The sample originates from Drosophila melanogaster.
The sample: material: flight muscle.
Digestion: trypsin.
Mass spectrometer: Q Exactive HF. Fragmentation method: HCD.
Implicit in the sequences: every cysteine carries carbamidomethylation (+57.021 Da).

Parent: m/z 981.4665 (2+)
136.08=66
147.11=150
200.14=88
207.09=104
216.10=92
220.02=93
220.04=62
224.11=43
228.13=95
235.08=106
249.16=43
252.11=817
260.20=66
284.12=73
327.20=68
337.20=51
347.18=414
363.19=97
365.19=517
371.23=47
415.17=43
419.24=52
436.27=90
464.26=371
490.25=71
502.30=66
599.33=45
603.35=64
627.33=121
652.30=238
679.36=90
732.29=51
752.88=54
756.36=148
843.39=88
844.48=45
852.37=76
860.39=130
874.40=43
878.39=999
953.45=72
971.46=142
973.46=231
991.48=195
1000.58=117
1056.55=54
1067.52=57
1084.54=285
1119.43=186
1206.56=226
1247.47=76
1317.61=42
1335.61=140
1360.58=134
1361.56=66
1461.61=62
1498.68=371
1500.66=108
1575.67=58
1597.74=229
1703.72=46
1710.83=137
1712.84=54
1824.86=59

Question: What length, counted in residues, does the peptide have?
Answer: 17 residues.

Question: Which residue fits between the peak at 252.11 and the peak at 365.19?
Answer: For a gap of 113.08, the match is leucine or isoleucine (L/I), with residue mass 113.08.

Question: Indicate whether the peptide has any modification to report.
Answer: No, there is none to report.

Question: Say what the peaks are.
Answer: {"136.08": "Imm-Y", "147.11": "y1", "200.14": "internal-NI-CO", "216.10": "internal-SQ", "224.11": "a2", "228.13": "internal-NI", "235.08": "b2-NH3", "252.11": "b2", "284.12": "internal-PEG", "327.20": "internal-NIV", "337.20": "a3", "347.18": "b3-H2O", "363.19": "y3", "365.19": "b3", "415.17": "internal-PEGM", "436.27": "a4", "464.26": "b4", "599.33": "a5", "627.33": "b5", "652.30": "y6", "756.36": "b6", "860.39": "y8-H2O", "878.39": "y8", "953.45": "b8-H2O", "971.46": "b8", "991.48": "y9", "1056.55": "a9", "1067.52": "b9-NH3", "1084.54": "b9", "1206.56": "y11", "1317.61": "y12-H2O", "1335.61": "y12", "1597.74": "y14", "1710.83": "y15", "1824.86": "y16"}

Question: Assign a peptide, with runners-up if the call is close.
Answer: HNIVYESQLPEGMTSEK (prob. 0.99)